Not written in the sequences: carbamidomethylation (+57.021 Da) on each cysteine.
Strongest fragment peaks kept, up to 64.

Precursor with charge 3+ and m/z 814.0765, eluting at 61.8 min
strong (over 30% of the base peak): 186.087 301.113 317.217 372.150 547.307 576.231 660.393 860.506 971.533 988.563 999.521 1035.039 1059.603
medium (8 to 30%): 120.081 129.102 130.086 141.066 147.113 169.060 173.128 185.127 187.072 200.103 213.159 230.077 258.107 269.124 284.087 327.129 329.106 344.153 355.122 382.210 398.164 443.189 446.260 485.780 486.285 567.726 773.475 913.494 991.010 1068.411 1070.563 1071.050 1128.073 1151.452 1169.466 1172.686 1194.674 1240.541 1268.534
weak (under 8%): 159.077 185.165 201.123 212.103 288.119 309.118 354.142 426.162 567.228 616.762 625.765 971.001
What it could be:
1. ANDAAGDGTTTATVLAQSIITEGLK and a sodium ion in place of a proton (+21.982 Da), position not fixed by the fragments: good
Identified fragments: y1-18 at 129.102 | y1-17 at 130.086 | int. GT-18 at 141.066 | y1 at 147.113 | int. GT at 159.077 | b2-17 at 169.060 | int. TV-28 at 173.128 | int. LA at 185.127 | int. VL-28 at 185.165 | b2 at 186.087 | int. DA at 187.072 | int. AQ at 200.103 | int. TV at 201.123 | int. VL at 213.159 | int. ND at 230.077 | int. DAA at 258.107 | b3-17 at 284.087 | int. TEG at 288.119 | b3 at 301.113 | y3 at 317.217 | a4 at 344.153 | b4-18 at 354.142 | b4-17 at 355.122 | b4 at 372.150 | b5-17 at 426.162 | b5 at 443.189 | y4 at 446.260 | y9-18(2+) at 485.780 | y9-18(2+) isotope at 486.285 | y5 at 547.307 | y6 at 660.393 | y7 at 773.475 | y8 at 860.506 | y19(2+) at 971.001 | y9-17 at 971.533 | y9 at 988.563 | y20-17(2+) at 991.010 | y20(2+) at 999.521 | y21(2+) at 1035.039 | y10 at 1059.603 | b12 at 1068.411 | y22(2+) at 1070.563 | y23(2+) at 1128.073 | b13-18 at 1151.452 | b13 at 1169.466 | y11 at 1172.686 | a14 at 1240.541 | b14 at 1268.534

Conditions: Proteins were cut into peptides with trypsin. Spectra from Q Exactive, fragmentation method HCD.